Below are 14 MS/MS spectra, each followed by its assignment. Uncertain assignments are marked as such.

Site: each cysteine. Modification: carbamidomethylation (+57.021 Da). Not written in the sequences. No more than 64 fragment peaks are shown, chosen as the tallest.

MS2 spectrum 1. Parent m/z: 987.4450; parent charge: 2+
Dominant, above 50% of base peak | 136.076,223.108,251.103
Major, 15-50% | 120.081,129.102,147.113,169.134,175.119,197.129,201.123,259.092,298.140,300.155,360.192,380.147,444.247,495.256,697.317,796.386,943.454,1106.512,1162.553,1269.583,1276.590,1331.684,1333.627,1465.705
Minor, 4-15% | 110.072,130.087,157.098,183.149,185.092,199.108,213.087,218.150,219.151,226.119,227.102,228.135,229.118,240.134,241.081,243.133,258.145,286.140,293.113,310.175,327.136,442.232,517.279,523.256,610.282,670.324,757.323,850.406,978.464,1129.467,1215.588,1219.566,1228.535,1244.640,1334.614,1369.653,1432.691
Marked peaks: 147.113 = y1+ +K; 310.175 = y2+ +Y; 495.256 = y4+ +GQ; 610.282 = y5+ +D; 697.317 = y6+ +S; 796.386 = y7+ +V; 943.454 = y8+ +F; 1106.512 = y9+ +Y; 1269.583 = y10+ +Y; 1465.705 = y12+ +PV; 251.103 = b2+ +SY; 380.147 = b3+ +E; 129.102 = y1-H2O+; 130.087 = y1-NH3+; 223.108 = a2+; 169.134 = int. PV-CO; 197.129 = int. PV; 199.108 = int. EP-CO; 227.102 = int. EP; 241.081 = int. EE-H2O; 259.092 = int. EE; 293.113 = int. YE; 327.136 = int. YY; 360.192 = int. PVY; 523.256 = int. PVYY; 670.324 = int. PVYYF; 120.081 = imm. F; 136.076 = imm. Y
Proposed peptide: SYEEPVYYFVSDGQYK, 99%
Mass error: +1.2 ppm; Bond coverage: 12 of 15; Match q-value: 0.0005; Measured neutral mass: 1972.875 Da; Order not fixed by the main ion series: S1-Y2, P5-V6, G13-Q14

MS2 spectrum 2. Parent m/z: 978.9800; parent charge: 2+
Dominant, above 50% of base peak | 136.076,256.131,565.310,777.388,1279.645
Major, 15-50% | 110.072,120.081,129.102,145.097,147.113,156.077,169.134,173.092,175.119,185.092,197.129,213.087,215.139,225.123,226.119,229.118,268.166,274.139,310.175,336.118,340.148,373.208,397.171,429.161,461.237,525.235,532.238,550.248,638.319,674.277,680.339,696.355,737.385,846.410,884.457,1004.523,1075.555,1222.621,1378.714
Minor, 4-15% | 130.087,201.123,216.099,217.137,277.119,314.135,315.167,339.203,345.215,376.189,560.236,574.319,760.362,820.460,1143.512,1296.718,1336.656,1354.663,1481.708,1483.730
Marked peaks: 147.113 = y1+ +K; 525.235 = y5+; 638.319 = y6+ +L; 737.385 = y7+ +V; 884.457 = y8+ +F; 173.092 = b2+ +AT; 129.102 = y1-H2O+; 130.087 = y1-NH3+; 461.237 = y5-CH4SO+; 574.319 = y6-CH4SO+; 820.460 = y8-CH4SO+; 268.166 = b3-H2O+; 145.097 = a2+; 120.081 = imm. F
Proposed peptide: ATLDPDTDELFVLSGM[Oxidation]SK isolated at M+2, 40% or ATIDPDTDELFVLSGM[Oxidation]SK isolated at M+2, 40%
The sequence fits with Ile and with Leu.
Measured neutral mass: 1955.945 Da (M+2 peak)

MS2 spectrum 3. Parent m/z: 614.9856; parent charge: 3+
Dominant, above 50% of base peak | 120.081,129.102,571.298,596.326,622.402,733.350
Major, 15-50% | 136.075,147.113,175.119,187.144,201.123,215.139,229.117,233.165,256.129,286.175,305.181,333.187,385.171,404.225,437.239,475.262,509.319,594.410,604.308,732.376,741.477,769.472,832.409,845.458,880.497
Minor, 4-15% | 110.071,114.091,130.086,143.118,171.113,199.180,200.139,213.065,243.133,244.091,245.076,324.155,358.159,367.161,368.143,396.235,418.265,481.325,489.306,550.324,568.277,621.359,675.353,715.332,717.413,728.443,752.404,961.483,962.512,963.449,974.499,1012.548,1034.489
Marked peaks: 175.119 = y1+ +R; 333.187 = y3+ +GT; 404.225 = y4+ +A; 475.262 = y5+ +A; 604.308 = y6+ +E; 733.350 = y7+ +E; 832.409 = y8+ +V; 963.449 = y9+ +M; 1034.489 = y10+ +A; 880.497 = b8+; 715.332 = y7-H2O+; 396.235 = b7-H2O++; 324.155 = int. PPE; 358.159 = int. VEE; 437.239 = int. PPEI; 550.324 = int. PPEIL; 621.359 = int. PPEILA
Proposed peptide: MKPPEILAMVEEAAGTR, 99%
Mass error: -1.6 ppm; Bond coverage: 9 of 16; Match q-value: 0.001; Protein's organism: Spodoptera frugiperda; Measured neutral mass: 1841.935 Da; Order not fixed by the main ion series: M1-L7, G15-T16

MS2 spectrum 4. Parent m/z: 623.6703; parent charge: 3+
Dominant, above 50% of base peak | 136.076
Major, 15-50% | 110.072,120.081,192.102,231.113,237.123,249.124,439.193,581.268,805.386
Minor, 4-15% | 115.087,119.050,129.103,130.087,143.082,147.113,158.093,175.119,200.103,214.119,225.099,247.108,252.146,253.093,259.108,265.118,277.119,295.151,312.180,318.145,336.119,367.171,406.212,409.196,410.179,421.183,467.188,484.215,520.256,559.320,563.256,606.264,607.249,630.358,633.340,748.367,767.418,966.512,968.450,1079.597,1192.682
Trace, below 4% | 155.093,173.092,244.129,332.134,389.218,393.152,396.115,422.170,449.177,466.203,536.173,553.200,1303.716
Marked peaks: 147.113 = y1+ +K; 389.218 = y4+ +NGA; 559.320 = y6+ +AV; 630.358 = y7+ +A; 767.418 = y8+ +H; 966.512 = y10+ +AQ; 1079.597 = y11+ +L; 1192.682 = y12+ +L; 265.118 = b2+ +YT; 129.103 = y1-H2O+; 130.087 = y1-NH3+; 1303.716 = y13-NH3+; 247.108 = b2-H2O+; 318.145 = b3-H2O+; 237.123 = a2+; 214.119 = int. AAA; 244.129 = int. TAA; 110.072 = imm. H; 136.076 = imm. Y
Proposed peptide: YTAAAAQLLAQHAAVNGAK, 99%
Mass error: -0.7 ppm; Bond coverage: 9 of 18; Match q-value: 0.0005; Protein's organism: Spodoptera frugiperda; Measured neutral mass: 1867.989 Da; Order not fixed by the main ion series: Y1-T2, A3-Q7, A10-Q11, A14-V15, N16-A18

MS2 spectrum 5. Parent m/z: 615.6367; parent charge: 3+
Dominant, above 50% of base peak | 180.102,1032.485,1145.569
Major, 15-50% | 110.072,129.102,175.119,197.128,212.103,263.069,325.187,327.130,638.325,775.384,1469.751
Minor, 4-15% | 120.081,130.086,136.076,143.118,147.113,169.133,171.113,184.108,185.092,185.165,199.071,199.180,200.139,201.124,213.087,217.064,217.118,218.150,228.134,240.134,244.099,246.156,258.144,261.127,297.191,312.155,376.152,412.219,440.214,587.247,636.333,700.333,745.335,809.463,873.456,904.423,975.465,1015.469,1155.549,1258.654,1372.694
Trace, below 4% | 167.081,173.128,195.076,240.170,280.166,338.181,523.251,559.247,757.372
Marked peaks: none made
Proposed peptide: unassigned
Measured neutral mass: 1843.888 Da

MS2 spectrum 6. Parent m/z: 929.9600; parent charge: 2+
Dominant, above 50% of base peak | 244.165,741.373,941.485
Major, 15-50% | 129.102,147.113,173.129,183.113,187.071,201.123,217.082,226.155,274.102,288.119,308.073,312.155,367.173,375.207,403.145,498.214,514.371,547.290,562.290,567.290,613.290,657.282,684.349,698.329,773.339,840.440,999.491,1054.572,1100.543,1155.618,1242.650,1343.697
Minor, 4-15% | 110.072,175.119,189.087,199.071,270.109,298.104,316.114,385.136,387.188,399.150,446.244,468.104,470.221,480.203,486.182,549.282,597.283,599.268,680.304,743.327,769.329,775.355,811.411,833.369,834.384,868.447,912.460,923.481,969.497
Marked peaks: 147.113 = y1+ +K; 244.165 = y2+ +P; 375.207 = y3+ +M; 446.244 = y4+ +A; 547.290 = y5+ +T; 684.349 = y6+ +H; 741.373 = y7+ +G; 840.440 = y8+ +V; 941.485 = y9+ +T; 1054.572 = y10+ +I; 1155.618 = y11+ +T; 1242.650 = y12+ +S; 1343.697 = y13+ +T; 201.123 = b2+ +LS; 387.188 = b4+ +EG; 129.102 = y1-H2O+; 226.155 = y2-H2O+; 923.481 = y9-H2O+; 183.113 = b2-H2O+; 312.155 = b3-H2O+; 498.214 = b5-H2O+; 599.268 = b6-H2O+; 1100.543 = b11-H2O+; 173.129 = a2+; 187.071 = int. EG; 189.087 = int. TS; 199.071 = int. SE-H2O; 217.082 = int. SE; 270.109 = int. GET-H2O; 274.102 = int. SEG; 288.119 = int. GET; 298.104 = int. EGE-H2O; 316.114 = int. EGE; 367.173 = int. GHTA; 403.145 = int. SEGE; 110.072 = imm. H
Proposed peptide: LSEGETSTITVGHTAMPK, 99%
Mass error: -4.7 ppm; Bond coverage: 15 of 17; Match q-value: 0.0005; Measured neutral mass: 1857.905 Da; Order not fixed by the main ion series: L1-S2, E3-G4

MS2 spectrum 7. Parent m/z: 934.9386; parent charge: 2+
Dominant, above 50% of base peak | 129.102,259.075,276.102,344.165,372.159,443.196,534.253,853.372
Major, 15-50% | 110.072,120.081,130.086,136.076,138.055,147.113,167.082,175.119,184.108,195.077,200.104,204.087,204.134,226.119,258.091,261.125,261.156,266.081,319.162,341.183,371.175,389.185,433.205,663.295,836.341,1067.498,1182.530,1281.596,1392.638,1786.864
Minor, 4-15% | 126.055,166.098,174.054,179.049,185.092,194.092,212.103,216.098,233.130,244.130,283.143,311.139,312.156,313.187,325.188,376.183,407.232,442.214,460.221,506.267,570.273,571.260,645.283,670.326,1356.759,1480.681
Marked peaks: 147.113 = y1+ +K; 261.156 = y2+ +N; 376.183 = y3+ +D; 433.205 = y4+ +G; 534.253 = y5+ +T; 663.295 = y6+ +E; 853.372 = y7+ +W[Trp->Kynurenin]; 1067.498 = y9+ +TI; 1182.530 = y10+ +D; 1281.596 = y11+ +V; 1480.681 = y13+ +AQ; 276.102 = b2+ +QM[Oxidation]; 389.185 = b3+ +I; 460.221 = b4+ +A; 129.102 = y1-H2O+; 130.086 = y1-NH3+; 244.130 = y2-NH3+; 645.283 = y6-H2O+; 836.341 = y7-NH3+; 1392.638 = y12-NH3+; 212.103 = b2-CH4SO+; 258.091 = b2-H2O+; 259.075 = b2-NH3+; 325.188 = b3-CH4SO+; 371.175 = b3-H2O+; 372.159 = b3-NH3+; 442.214 = b4-H2O+; 443.196 = b4-NH3+; 570.273 = b5-H2O+; 571.260 = b5-NH3+; 670.326 = b6-NH3+; 200.104 = int. AQ; 233.130 = int. M[Oxidation]I-CO; 261.125 = int. M[Oxidation]I; 313.187 = int. IAQ
Proposed peptide: QM[Oxidation]IAQVDTIW[Trp->Kynurenin]ETGDNK, 90%
Mass error: +0.2 ppm; Bond coverage: 13 of 15; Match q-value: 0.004; Measured neutral mass: 1867.863 Da; Order not fixed by the main ion series: Q1-M2, T8-I9

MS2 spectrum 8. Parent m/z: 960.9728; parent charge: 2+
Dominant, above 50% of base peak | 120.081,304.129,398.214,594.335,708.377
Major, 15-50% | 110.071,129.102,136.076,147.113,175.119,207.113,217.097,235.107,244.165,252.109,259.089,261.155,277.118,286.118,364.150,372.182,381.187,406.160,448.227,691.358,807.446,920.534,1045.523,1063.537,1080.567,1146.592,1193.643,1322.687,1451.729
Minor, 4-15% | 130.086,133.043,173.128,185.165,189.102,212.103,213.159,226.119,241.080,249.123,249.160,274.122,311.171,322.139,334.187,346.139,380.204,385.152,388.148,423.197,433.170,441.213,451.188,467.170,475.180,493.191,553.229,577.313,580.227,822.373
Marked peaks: 147.113 = y1+ +K; 261.155 = y2+ +N; 398.214 = y3+ +H; 594.335 = y5+ +PV; 708.377 = y6+ +N; 807.446 = y7+ +V; 920.534 = y8+ +L; 1080.567 = y9+ +C; 1193.643 = y10+ +L; 1322.687 = y11+ +E; 1451.729 = y12+ +E; 235.107 = b2+ +FS; 322.139 = b3+ +S; 129.102 = y1-H2O+; 130.086 = y1-NH3+; 380.204 = y3-H2O+; 381.187 = y3-NH3+; 577.313 = y5-NH3+; 1063.537 = y9-NH3+; 217.097 = b2-H2O+; 304.129 = b3-H2O+; 822.373 = b7-H2O+; 207.113 = a2+; 185.165 = int. LV-CO; 212.103 = int. NP; 213.159 = int. LV; 249.123 = int. FE-CO; 252.109 = int. HN; 274.122 = int. LC; 277.118 = int. FE; 311.171 = int. VNP; 334.187 = int. PVH; 346.139 = int. SFE-H2O; 364.150 = int. SFE; 388.148 = int. FEE-H2O; 406.160 = int. FEE; 448.227 = int. NPVH; 493.191 = int. SFEE; 110.071 = imm. H; 120.081 = imm. F; 133.043 = imm. C(cam)
Proposed peptide: FSSFEELCLVNPVHNK isolated at M+1, 99%
Bond coverage: 13 of 15; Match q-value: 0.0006; Protein's organism: Spodoptera frugiperda; Measured neutral mass: 1919.931 Da (M+1 peak); Order not fixed by the main ion series: F1-S2, P12-V13

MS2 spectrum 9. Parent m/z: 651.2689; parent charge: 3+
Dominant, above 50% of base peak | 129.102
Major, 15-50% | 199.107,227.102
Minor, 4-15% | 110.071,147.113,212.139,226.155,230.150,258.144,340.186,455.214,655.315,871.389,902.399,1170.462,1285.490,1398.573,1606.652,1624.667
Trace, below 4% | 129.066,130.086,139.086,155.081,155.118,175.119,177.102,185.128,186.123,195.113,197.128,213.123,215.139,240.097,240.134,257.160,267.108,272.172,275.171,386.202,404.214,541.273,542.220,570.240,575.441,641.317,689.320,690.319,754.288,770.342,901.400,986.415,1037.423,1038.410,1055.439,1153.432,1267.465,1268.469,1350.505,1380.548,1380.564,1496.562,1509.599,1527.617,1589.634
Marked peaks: 147.113 = y1+ +K; 275.171 = y2+ +Q; 404.214 = y3+ +E; 541.273 = y4+ +H; 655.315 = y5+ +N; 770.342 = y6+ +D; 871.389 = y7+ +T; 986.415 = y8+ +D; 1496.562 = y12+; 230.150 = b2+ +TK; 129.102 = y1-H2O+; 130.086 = y1-NH3+; 257.160 = y2-H2O+; 258.144 = y2-NH3+; 386.202 = y3-H2O+; 1055.439 = y9-H3PO4+; 1170.462 = y10-H3PO4+; 1285.490 = y11-H3PO4+; 1398.573 = y12-H3PO4+; 1527.617 = y13-H3PO4+; 1624.667 = y14-H3PO4+; 212.139 = b2-H2O+; 213.123 = b2-NH3+; 340.186 = int. PEL; 455.214 = int. PELD; 570.240 = int. PELDD; 110.071 = imm. H
Proposed peptide: TKPELDDS[Phospho]DTDNHEQK, 98%
Mass error: +0.2 ppm; Bond coverage: 10 of 15; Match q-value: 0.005; Protein's organism: Spodoptera frugiperda; Measured neutral mass: 1950.785 Da; Order not fixed by the main ion series: T1-K2, P3-E4, L5-S8

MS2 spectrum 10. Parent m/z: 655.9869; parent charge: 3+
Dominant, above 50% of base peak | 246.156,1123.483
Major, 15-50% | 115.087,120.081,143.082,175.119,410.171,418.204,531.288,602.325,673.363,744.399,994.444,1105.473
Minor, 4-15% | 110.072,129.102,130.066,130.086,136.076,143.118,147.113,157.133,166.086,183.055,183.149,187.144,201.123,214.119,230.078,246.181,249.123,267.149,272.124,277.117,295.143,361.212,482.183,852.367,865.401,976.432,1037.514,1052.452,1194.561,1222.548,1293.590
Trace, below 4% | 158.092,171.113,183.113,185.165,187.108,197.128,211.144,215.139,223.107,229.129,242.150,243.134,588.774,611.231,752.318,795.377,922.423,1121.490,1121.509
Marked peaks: none made
Proposed peptide: unknown
Measured neutral mass: 1964.939 Da

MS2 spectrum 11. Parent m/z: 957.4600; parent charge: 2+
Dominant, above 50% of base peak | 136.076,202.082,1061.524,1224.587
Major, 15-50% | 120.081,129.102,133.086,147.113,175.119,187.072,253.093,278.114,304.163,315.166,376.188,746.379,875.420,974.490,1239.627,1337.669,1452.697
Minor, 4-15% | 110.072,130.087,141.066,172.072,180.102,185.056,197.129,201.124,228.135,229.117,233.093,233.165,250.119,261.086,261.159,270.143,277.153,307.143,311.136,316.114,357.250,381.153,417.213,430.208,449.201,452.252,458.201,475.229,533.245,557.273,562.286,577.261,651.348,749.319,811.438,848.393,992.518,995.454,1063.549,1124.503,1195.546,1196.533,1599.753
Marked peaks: 175.119 = y1+ +R; 304.163 = y2+ +E; 746.379 = y6+; 875.420 = y7+ +E; 974.490 = y8+ +V; 1061.524 = y9+ +S; 1224.587 = y10+ +Y; 1337.669 = y11+ +I; 1452.697 = y12+ +D; 1599.753 = y13+ +F; 202.082 = b2+ +SN; 315.166 = b3+ +L; 577.261 = b5+ +FD; 185.056 = b2-NH3+; 201.124 = int. DI-CO; 228.135 = int. NL; 229.117 = int. DI; 233.165 = int. LF-CO; 261.159 = int. LF; 277.153 = int. IY; 376.188 = int. LFD; 120.081 = imm. F; 136.076 = imm. Y
Proposed peptide: SNLFDIYSVESQQVER, 90%
Mass error: -5.9 ppm; Bond coverage: 11 of 15; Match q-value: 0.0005; Protein's organism: Spodoptera frugiperda; Measured neutral mass: 1912.905 Da; Order not fixed by the main ion series: S1-N2, S11-V14

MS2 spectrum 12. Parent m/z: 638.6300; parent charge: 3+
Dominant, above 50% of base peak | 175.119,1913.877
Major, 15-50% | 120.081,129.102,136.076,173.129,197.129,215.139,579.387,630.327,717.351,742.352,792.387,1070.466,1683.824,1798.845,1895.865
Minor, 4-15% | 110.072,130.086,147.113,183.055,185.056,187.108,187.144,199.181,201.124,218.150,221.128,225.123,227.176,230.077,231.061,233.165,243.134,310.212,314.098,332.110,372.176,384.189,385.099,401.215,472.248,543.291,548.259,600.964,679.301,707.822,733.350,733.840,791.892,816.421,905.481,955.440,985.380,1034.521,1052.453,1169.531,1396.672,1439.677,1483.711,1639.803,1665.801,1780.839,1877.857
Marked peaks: none made
Proposed peptide: not identified
Measured neutral mass: 1912.868 Da

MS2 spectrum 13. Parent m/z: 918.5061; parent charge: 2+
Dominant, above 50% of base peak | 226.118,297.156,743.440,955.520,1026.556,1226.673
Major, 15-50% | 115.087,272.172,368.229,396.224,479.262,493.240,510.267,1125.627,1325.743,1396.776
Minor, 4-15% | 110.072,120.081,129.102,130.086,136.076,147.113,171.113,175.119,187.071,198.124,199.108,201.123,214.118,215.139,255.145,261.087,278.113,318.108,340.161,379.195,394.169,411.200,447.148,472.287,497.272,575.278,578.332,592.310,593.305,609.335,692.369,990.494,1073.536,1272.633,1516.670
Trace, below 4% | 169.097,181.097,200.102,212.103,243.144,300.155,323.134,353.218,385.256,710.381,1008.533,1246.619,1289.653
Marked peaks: 175.119 = y1+ +R; 272.172 = y2+ +P; 385.256 = y3+ +L; 472.287 = y4+ +S; 743.440 = y7+ +GTI; 955.520 = y9+ +PD; 1026.556 = y10+ +A; 1125.627 = y11+ +V; 1226.673 = y12+ +T; 1325.743 = y13+ +V; 1396.776 = y14+ +A; 214.118 = b2+ +VN; 510.267 = b5+ +PQA; 609.335 = b6+ +V; 710.381 = b7+ +T; 255.145 = y2-NH3+; 368.229 = y3-NH3+; 493.240 = b5-NH3+; 592.310 = b6-NH3+; 692.369 = b7-H2O+; 169.097 = int. AP; 171.113 = int. AV; 198.124 = int. PQ-CO; 200.102 = int. QA; 201.123 = int. VT; 212.103 = int. NP; 215.139 = int. TI; 226.118 = int. PQ; 297.156 = int. PQA; 340.161 = int. NPQ; 396.224 = int. PQAV; 411.200 = int. NPQA; 497.272 = int. PQAVT
Proposed peptide: VNPQAVTVAPDGTISLPR isolated at M+1, 99%
Bond coverage: 12 of 17; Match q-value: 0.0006; Measured neutral mass: 1834.998 Da (M+1 peak); Order not fixed by the main ion series: V1-N2, P3-Q4, P10-D11, G12-I14

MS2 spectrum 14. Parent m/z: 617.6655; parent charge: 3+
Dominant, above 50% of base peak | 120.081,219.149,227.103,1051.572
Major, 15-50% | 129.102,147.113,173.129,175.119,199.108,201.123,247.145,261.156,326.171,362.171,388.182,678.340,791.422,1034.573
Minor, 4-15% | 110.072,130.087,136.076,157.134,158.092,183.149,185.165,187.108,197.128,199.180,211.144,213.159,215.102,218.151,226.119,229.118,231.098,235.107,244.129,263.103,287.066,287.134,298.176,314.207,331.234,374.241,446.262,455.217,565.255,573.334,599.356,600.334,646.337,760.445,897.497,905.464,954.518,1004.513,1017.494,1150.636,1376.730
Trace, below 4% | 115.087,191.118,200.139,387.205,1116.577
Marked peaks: 147.113 = y1+ +K; 261.156 = y2+ +N; 374.241 = y3+ +L; 760.445 = y6+ +CLL; 897.497 = y7+ +H; 954.518 = y8+ +G; 1051.572 = y9+ +P; 1150.636 = y10+ +V; 1376.730 = y12+ +PE; 247.145 = b2+ +VF; 362.171 = b3+ +D; 129.102 = y1-H2O+; 130.087 = y1-NH3+; 244.129 = y2-NH3+; 219.149 = a2+; 183.149 = int. LP-CO; 197.128 = int. VP; 199.108 = int. PE-CO; 201.123 = int. DL-CO; 211.144 = int. LP; 227.103 = int. PE; 229.118 = int. DL; 235.107 = int. FD-CO; 263.103 = int. FD; 326.171 = int. DLP; 387.205 = int. CLL; 455.217 = int. DLPE; 565.255 = int. PGHCL; 678.340 = int. PGHCLL; 110.072 = imm. H; 120.081 = imm. F
Proposed peptide: VFDLPEVPGHCLLLNK, 99%
Mass error: -0.7 ppm; Bond coverage: 11 of 15; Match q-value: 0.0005; Measured neutral mass: 1849.975 Da; Order not fixed by the main ion series: V1-F2, P5-E6, C11-L13

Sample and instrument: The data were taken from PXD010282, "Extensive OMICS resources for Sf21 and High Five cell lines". The study's record names Spodoptera frugiperda and Trichoplusia ni. The digestion used trypsin. Note that fragments of known charge are reported as if singly charged.